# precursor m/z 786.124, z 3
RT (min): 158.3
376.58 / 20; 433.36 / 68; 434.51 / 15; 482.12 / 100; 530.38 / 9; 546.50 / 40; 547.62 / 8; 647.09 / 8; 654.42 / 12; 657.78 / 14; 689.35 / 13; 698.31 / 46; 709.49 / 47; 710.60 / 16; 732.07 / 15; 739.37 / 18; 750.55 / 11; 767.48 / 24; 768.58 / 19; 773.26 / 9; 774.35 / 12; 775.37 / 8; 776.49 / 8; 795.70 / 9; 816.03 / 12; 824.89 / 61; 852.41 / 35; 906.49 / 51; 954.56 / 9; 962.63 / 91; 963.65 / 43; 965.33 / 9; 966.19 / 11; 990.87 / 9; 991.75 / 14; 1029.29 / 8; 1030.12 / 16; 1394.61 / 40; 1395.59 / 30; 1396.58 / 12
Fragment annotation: 433.36 -> y2+ +GK(tmt); 546.50 -> y3+ +I; 709.49 -> y4+ +Y; 962.63 -> y7+ +PGV; 482.12 -> y7++; 657.78 -> y10++ +HLT; 795.70 -> y12++ +LY; 852.41 -> y13++ +I; 654.42 -> b6+; 767.48 -> b7+ +I; 698.31 -> b12++; 824.89 -> b15++ +PGV; 906.49 -> b16++ +Y; 750.55 -> b7-NH3+; 434.51 -> y2+ isotope; 547.62 -> y3+ isotope; 710.60 -> y4+ isotope; 963.65 -> y7+ isotope
ID: NALQNIILYHLTPGVYIGK(tmt) - 99%
Mods: a TMT 6/10/11-plex tag on K19
Share of listed intensity explained: 69%
Cleavages seen: 7 of 18
From protein: Periostin (Postn, Q62009)
Protein's organism: Mus musculus
Precursor neutral mass: 2355.350 Da
Stretches of unproven order: N1-I6, L8-Y9, H10-T12, P13-V15, G18-K19

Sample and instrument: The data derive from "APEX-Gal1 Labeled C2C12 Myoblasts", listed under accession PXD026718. Sample origin: Mus musculus. Experimental condition: strain: C2C12; material: myoblast cells; treatment: APEX-galectin-1 proximity labeling; extract: streptavidin enrichment of biotinylated proteins. Protein digestion was performed with trypsin. Spectra from Orbitrap Fusion, fragmentation method CID. Expect fragment mass errors of up to 0.5 m/z.